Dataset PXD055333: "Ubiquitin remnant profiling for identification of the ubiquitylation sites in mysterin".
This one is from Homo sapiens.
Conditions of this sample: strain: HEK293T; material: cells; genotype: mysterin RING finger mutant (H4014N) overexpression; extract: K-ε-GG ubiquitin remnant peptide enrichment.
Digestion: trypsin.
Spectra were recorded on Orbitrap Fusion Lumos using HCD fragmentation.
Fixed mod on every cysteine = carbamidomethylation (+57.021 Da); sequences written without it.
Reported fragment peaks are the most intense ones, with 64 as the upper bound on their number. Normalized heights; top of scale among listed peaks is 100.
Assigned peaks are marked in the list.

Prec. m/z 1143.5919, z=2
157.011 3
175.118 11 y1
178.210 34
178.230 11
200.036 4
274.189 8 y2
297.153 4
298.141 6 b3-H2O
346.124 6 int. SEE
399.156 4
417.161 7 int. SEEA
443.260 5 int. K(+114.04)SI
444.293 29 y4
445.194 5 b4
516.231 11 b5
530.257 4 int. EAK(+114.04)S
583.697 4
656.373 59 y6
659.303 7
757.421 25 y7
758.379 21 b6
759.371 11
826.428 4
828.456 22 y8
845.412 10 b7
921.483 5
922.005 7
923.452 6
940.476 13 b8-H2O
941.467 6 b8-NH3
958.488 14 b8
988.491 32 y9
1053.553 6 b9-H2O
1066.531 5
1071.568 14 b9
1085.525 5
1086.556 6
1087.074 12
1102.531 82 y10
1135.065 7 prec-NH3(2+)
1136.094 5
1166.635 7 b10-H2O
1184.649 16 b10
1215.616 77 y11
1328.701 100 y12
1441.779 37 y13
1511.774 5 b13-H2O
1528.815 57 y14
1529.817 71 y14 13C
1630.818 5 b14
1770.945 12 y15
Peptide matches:
1. VSEEAK(+114.04)SILLNCATPDAVVR	0.99
Theoretical neutral mass: 2285.1685 Da
Share of listed intensity explained: 85%
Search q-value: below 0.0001
Protein: E3 ubiquitin-protein ligase RNF213 (RNF213, Q63HN8)
Position in protein: 3250-3269
Protein's organism: Homo sapiens
Measured neutral mass: 2285.169 Da